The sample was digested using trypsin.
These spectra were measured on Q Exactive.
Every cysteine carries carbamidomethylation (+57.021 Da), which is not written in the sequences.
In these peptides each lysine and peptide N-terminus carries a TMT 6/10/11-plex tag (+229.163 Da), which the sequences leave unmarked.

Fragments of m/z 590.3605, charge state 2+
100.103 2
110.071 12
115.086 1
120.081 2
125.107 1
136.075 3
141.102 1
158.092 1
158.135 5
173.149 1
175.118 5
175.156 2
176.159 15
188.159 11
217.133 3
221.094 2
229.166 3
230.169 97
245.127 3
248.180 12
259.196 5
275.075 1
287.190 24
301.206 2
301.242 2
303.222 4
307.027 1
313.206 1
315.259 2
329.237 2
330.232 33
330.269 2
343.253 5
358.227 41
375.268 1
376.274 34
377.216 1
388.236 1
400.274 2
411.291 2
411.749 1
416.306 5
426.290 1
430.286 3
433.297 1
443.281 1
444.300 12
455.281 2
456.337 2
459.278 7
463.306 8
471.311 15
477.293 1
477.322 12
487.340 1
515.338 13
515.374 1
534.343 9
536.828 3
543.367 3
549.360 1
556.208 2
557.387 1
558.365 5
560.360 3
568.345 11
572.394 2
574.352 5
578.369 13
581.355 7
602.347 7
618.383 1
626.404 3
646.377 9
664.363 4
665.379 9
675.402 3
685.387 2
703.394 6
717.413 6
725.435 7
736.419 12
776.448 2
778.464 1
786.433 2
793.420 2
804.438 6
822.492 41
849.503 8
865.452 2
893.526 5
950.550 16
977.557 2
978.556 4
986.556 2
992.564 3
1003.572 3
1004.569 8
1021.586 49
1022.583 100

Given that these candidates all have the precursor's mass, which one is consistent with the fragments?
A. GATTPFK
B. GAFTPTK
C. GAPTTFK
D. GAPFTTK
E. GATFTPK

GAPFTTK, choice D.

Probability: 99%
Explained peaks:
| m/z | ion |
|---|---|
| 120.081 | immonium F |
| 230.169 | cleaved tag |
| 259.196 | a1 |
| 287.190 | b1 |
| 330.232 | a2 |
| 358.227 | b2 |
| 376.274 | y1 |
| 411.749 | y5²⁺ |
| 455.281 | b3 |
| 477.322 | y2 |
| 560.360 | y3-H2O |
| 574.352 | a4 |
| 578.369 | y3 |
| 581.355 | precursor-H2O²⁺ |
| 602.347 | b4 |
| 675.402 | a5 |
| 685.387 | b5-H2O |
| 703.394 | b5 |
| 725.435 | y4 |
| 776.448 | a6 |
| 786.433 | b6-H2O |
| 804.438 | b6 |
| 822.492 | y5 |
| 893.526 | y6 |